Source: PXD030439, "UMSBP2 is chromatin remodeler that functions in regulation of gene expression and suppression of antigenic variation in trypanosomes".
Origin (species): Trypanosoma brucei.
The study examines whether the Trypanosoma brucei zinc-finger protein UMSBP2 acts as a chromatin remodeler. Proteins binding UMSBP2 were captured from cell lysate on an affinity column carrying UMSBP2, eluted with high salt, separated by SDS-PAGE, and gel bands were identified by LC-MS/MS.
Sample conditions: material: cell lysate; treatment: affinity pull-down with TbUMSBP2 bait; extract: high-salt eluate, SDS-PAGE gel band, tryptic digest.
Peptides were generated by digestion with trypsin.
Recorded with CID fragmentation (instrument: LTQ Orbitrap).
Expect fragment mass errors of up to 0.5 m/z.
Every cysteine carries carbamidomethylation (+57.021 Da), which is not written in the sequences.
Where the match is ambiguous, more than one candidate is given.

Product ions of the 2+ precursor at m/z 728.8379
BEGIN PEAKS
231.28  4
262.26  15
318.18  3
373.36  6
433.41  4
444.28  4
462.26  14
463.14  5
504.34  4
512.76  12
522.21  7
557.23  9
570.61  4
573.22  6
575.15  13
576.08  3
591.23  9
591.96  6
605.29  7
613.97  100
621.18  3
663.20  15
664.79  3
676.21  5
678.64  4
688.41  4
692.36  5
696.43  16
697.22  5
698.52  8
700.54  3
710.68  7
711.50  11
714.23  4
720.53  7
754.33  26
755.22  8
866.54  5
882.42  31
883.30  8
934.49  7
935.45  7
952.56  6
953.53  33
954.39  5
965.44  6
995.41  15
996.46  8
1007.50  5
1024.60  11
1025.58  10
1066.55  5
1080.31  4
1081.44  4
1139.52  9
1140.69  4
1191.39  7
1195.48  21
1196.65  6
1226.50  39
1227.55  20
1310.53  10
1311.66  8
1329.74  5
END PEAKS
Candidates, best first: {"MVSDAAKYEAEDK": "firm"}
Chemical formula: C61H97N15O24S
Monoisotopic mass: 1455.6552 Da
Precursor error: +4.2 ppm
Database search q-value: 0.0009
Residues the ladder does not order: none
Explained peaks:
262.26 y2
462.26 y4
591.23 y5
754.33 y6
882.42 y7
953.53 y8
1024.60 y9
512.76 y9++
1139.52 y10
1226.50 y11
613.97 y11++
663.20 y12++
318.18 b3
575.15 b6
866.54 b8
995.41 b9
1066.55 b10
1195.48 b11
1310.53 b12
444.28 y4-H2O
573.22 y5-H2O
1007.50 y9-NH3
557.23 b6-H2O
463.14 y4 iso1
576.08 b6 iso1
755.22 y6 iso1
883.30 y7 iso1
954.39 y8 iso1
996.46 b9 iso1
1140.69 y10 iso1
1196.65 b11 iso1
1227.55 y11 iso1
1311.66 b12 iso1